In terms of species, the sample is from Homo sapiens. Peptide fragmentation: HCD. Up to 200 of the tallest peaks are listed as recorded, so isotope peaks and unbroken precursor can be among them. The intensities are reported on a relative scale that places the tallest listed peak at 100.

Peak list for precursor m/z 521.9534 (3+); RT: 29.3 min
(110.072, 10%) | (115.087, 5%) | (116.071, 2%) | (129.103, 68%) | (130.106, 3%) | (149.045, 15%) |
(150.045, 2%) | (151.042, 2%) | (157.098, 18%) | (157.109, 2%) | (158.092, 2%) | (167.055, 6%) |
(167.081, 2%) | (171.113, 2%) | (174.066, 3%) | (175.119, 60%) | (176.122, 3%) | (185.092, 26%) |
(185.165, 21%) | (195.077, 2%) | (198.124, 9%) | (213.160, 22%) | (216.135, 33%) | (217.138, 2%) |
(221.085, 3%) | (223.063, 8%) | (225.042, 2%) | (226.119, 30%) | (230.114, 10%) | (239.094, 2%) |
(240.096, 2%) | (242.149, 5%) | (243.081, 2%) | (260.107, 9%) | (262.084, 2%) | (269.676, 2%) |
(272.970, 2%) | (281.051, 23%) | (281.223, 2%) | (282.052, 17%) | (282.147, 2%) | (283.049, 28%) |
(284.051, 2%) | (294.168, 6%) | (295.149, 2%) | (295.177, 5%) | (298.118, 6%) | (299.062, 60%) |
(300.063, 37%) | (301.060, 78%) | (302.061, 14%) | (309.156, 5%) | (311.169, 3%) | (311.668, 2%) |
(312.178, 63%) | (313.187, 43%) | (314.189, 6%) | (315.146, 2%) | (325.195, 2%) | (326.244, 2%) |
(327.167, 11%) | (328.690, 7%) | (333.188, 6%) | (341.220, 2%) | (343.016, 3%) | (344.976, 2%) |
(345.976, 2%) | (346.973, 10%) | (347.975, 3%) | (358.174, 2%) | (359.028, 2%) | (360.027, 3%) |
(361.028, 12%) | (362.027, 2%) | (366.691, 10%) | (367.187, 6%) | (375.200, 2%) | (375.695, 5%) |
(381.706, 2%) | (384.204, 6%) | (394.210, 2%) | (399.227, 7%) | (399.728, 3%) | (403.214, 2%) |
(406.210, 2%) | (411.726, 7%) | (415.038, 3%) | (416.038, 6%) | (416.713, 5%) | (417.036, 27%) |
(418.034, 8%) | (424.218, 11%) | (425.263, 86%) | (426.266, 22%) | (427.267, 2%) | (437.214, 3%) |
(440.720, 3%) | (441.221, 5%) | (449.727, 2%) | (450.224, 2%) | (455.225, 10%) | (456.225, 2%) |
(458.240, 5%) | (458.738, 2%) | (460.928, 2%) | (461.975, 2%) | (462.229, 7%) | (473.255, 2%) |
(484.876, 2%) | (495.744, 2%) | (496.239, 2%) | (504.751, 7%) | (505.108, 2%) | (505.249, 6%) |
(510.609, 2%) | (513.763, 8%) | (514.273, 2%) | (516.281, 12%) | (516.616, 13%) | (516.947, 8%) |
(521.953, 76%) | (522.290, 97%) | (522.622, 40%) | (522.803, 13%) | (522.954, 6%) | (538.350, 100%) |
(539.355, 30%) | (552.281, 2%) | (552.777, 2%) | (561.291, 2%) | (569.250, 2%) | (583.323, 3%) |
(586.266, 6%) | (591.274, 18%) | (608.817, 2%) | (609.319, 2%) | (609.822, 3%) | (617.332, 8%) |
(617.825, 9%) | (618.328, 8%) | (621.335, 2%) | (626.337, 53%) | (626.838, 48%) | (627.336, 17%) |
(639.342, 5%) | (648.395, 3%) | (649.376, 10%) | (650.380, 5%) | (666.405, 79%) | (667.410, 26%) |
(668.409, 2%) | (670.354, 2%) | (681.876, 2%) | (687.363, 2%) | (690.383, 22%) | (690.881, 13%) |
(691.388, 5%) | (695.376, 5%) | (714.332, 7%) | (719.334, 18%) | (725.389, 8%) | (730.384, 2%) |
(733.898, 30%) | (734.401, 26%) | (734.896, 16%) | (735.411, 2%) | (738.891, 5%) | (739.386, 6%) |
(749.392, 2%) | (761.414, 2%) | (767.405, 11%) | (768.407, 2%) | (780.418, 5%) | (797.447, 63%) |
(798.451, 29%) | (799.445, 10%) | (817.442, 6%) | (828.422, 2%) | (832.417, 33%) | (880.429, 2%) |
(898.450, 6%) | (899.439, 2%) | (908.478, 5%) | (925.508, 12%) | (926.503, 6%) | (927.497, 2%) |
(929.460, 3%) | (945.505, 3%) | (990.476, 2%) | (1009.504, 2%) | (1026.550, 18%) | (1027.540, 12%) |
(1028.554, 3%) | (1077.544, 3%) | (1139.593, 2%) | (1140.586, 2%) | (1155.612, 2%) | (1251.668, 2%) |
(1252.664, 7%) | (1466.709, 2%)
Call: PSKPQTQMQLIHR
Confidence: 99%
Next best: -
Molecular formula: C67H114N22O19S | Theoretical neutral mass: 1562.8351 Da | Precursor mass error: +2.1 ppm | Bond coverage: 11 of 12 | Source protein: Lariat debranching enzyme (DBR1, Q9UK59) | Residues: 350-362 | Taxon: Homo sapiens | Observed mass: 1562.838 Da
Assignments: 175.12 y_1, 312.18 y_2, 425.26 y_3, 538.35 y_4, 269.68 y_4^2, 666.41 y_5, 797.45 y_6, 399.23 y_6^2, 925.51 y_7, 1026.55 y_8, 1251.67 y_10, 626.34 y_10^2, 690.38 y_11^2, 733.90 y_12^2, 185.09 b_2, 313.19 b_3, 157.10 b_3^2, 639.34 b_6, 767.41 b_7, 384.20 b_7^2, 898.45 b_8, 449.73 b_8^2, 513.76 b_9^2, 1139.59 b_10, 1252.66 b_11, 695.38 b_12^2, 157.11 y_1-H2O, 158.09 y_1-NH3, 294.17 y_2-H2O, 295.15 y_2-NH3, 649.38 y_5-NH3, 325.20 y_5-NH3^2, 780.42 y_6-NH3, 908.48 y_7-NH3, 617.33 y_10-H2O^2, 681.88 y_11-NH3^2, 725.39 y_12-NH3^2, 167.08 b_2-H2O, 295.18 b_3-H2O, 621.34 b_6-H2O, 311.17 b_6-H2O^2, 749.39 b_7-H2O, 375.20 b_7-H2O^2, 375.70 b_7-NH3^2, 880.43 b_8-H2O, 440.72 b_8-H2O^2, 504.75 b_9-H2O^2, 561.29 b_10-H2O^2, 516.28 prec-NH3^3, 521.95 prec^3, 198.12 int(PQ-CO), 216.14 int(SK), 226.12 int(PQ), 230.11 int(QT), 242.15 int(QL), 260.11 int(QM), 309.16 int(PQT-H2O), 327.17 int(PQT), 358.17 int(QTQ), 455.23 int(PQTQ), 586.27 int(PQTQM), 110.07 immonium H, 176.12 y_1 13C, 217.14 int(SK) 13C, 311.67 b_6-H2O^2 13C, 314.19 b_3 13C, 399.73 y_6^2 13C, 426.27 y_3 13C, 427.27 y_3 13C2, 456.23 int(PQTQ) 13C, 505.25 b_9-H2O^2 13C, 516.62 prec-NH3^3 13C, 516.95 prec-NH3^3 13C2, 522.29 prec^3 13C, 522.62 prec^3 13C2, 522.95 prec^3 13C3, 539.36 y_4 13C, 626.84 y_10^2 13C, 627.34 y_10^2 13C2, 650.38 y_5-NH3 13C, 667.41 y_5 13C, 668.41 y_5 13C2, 690.88 y_11^2 13C, 691.39 y_11^2 13C2, 734.40 y_12^2 13C, 734.90 y_12^2 13C2, 768.41 b_7 13C, 798.45 y_6 13C, 1140.59 b_10 13C